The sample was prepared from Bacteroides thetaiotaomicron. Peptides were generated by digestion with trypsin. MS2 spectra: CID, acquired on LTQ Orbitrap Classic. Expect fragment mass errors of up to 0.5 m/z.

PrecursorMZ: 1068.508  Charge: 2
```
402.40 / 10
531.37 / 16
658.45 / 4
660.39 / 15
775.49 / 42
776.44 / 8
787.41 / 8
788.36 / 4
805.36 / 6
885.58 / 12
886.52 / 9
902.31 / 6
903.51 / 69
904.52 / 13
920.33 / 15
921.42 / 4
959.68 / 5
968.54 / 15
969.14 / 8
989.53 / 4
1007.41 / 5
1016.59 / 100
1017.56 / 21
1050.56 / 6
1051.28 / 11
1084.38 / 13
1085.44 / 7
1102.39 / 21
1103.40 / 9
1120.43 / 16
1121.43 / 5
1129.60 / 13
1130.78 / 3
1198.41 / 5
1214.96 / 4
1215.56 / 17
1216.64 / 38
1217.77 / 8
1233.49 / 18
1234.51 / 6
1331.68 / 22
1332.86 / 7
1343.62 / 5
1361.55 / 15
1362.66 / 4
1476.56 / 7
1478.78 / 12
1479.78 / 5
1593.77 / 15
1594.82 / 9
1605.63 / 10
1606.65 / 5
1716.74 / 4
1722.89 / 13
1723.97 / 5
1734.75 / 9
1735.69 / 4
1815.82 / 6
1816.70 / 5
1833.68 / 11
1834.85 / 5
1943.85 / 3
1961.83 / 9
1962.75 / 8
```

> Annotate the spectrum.
402.40 y3 +VQR, 531.37 y4 +E, 660.39 y5 +E, 775.49 y6 +D, 903.51 y7 +Q, 1016.59 y8 +I, 1129.60 y9 +I, 1216.64 y10 +S, 1331.68 y11 +D, 1478.78 y12 +F, 1593.77 y13 +D, 1722.89 y14 +E, 968.54 y16(2+) +NV, 658.45 b6, 805.36 b7 +F, 920.33 b8 +D, 1007.41 b9 +S, 1120.43 b10 +I, 1233.49 b11 +I, 1361.55 b12 +Q, 1476.56 b13 +D, 1605.63 b14 +E, 1734.75 b15 +E, 1833.68 b16 +V, 1961.83 b17 +Q, 885.58 y7-18, 959.68 y16-18(2+), 787.41 b7-18, 989.53 b9-18, 1102.39 b10-18, 1215.56 b11-18, 1343.62 b12-18, 1716.74 b15-18, 1815.82 b16-18, 1943.85 b17-18, 776.44 y6 M+1, 886.52 y7-18 M+1, 904.52 y7 M+1, 921.42 b8 M+1, 1017.56 y8 M+1, 1103.40 b10-18 M+1, 1121.43 b10 M+1, 1130.78 y9 M+1, 1217.77 y10 M+1, 1234.51 b11 M+1, 1332.86 y11 M+1, 1362.66 b12 M+1, 1479.78 y12 M+1, 1594.82 y13 M+1, 1606.65 b14 M+1, 1723.97 y14 M+1, 1735.69 b15 M+1, 1834.85 b16 M+1, 1962.75 b17 M+1

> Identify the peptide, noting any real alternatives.
TVNVEDFDSIIQDEEVQR (99%)

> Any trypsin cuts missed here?
The peptide contains none.

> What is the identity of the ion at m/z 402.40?
mz=402.40; ion=y3; description=the last 3 residues (VQR), charge 1+

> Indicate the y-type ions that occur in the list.
y3, y4, y5, y6, y7, y8, y9, y10, y11, y12, y13, y14 and y16.

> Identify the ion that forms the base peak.
m/z: 1016.59 | Ion: y8 | Description: the last 8 residues (IQDEEVQR), charge 1+